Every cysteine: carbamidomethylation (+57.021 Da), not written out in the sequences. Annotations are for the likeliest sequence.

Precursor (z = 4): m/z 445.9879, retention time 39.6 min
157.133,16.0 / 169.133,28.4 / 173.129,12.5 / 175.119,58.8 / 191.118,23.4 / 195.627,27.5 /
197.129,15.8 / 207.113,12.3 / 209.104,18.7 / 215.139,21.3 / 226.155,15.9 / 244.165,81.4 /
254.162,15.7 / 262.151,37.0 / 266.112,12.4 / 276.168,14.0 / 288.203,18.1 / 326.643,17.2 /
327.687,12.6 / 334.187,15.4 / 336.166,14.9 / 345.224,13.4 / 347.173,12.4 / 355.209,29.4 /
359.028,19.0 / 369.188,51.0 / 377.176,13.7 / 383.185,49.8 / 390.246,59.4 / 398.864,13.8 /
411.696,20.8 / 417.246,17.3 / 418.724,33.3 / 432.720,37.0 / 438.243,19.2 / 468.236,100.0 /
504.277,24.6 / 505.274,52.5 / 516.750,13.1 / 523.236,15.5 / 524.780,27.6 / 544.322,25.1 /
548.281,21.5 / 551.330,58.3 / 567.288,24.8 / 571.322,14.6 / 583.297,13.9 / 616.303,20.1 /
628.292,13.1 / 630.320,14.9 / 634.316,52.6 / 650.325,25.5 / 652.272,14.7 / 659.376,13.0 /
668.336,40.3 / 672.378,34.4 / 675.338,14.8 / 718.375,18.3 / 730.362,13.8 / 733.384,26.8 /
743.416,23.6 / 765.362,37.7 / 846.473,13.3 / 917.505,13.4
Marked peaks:
mz,ion
390.246,y3
195.627,y3^2
505.274,y4
634.316,y5
733.384,y6
846.473,y7
917.505,y8
765.362,b6
383.185,b6^2
432.720,b7^2
468.236,b8^2
524.780,b9^2
616.303,y5-H2O
630.320,b11-NH3^2
215.139,a2
523.236,internal NRDH
Sequence: LENRDHVALVEDSRK [very high]
Mass error: -0.1 ppm; Bond coverage: 7 of 14; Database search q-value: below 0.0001; Protein: Alanine--tRNA ligase (alaS, Q5LRU1); Protein positions: 513-527; Species: Ruegeria pomeroyi
Further peaks fit a co-eluting peptide: RPSPETIPVHAK, 3+, precursor 444.59. Ions: b2 254.162, y3 355.209, b4 438.243, y5 551.330, b5 567.288, b6 668.336

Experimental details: The study's record names Alteromonas macleodii and Ruegeria pomeroyi DSS-3. Conditions of this sample: strain: DSS-3; material: cells; medium: glucose + acetate. Peptides were produced with trypsin as the protease. Mass spectrometer: Orbitrap Fusion.